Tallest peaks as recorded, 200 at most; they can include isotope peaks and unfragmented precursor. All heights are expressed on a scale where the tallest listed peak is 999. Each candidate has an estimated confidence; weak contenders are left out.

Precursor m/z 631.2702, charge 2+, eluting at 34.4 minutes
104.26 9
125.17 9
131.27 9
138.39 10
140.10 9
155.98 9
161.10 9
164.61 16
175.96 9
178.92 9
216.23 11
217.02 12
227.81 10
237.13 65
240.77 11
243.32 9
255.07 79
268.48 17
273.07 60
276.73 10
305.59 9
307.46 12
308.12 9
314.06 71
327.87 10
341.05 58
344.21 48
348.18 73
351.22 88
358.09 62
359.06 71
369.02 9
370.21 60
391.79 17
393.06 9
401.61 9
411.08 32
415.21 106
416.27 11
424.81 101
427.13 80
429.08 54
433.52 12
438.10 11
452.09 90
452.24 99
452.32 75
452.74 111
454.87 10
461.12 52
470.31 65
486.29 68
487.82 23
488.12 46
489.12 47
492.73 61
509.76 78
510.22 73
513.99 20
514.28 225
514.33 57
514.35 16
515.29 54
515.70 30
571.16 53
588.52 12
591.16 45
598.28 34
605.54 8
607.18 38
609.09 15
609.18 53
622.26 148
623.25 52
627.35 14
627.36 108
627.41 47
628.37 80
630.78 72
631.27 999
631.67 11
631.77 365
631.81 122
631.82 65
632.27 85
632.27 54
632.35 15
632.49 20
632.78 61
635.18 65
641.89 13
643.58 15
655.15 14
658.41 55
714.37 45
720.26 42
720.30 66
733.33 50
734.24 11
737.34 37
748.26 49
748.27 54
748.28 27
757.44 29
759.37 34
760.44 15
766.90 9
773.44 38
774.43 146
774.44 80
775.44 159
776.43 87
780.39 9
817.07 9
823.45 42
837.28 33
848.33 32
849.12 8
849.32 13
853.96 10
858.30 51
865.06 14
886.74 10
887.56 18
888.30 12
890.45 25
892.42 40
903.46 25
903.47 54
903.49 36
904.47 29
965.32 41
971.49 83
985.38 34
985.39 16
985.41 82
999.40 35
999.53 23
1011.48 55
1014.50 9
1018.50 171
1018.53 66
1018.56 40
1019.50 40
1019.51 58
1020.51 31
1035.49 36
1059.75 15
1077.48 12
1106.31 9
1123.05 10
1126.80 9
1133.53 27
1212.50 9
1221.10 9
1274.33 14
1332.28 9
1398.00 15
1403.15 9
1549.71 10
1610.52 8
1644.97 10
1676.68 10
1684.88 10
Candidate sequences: {"Y[Phospho]DEFLVHMK": "99%"}
PTMs: phosphorylation on Y1 | Elemental formula: C55H81N12O18PS | Theoretical neutral mass: 1260.5250 Da | Error: +0.7 ppm | Source protein: G patch domain-containing protein 1 (GPATCH1, Q9BRR8) | Protein's organism: Homo sapiens | Order taken from the database: H7-K9
Explained peaks: 631.27 is parent++ | 631.77 is parent++ isotope | 514.28 is y4 | 1018.50 is y8 | 622.26 is parent-H2O++ | 774.43 is y6 | 452.74 is y7++ isotope | 627.36 is y5 | 415.21 is y3 | 452.24 is y7++ | 632.27 is parent++ 2nd isotope | 628.37 is y5 isotope | 509.76 is y8++ | 359.06 is b2 | 635.18 is b4 | 341.05 is b2-H2O | 903.47 is y7 | 748.26 is b5 | 720.26 is a5 | 1019.50 is y8 isotope | 607.18 is a4 | 1020.51 is y8 2nd isotope | 904.47 is y7 isotope

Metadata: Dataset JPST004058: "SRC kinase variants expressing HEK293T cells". Species of origin: Homo sapiens. The sample: strain: HEK293T; material: cell lysate; extract: TiO2 phosphopeptide enrichment. The digest was prepared with trypsin.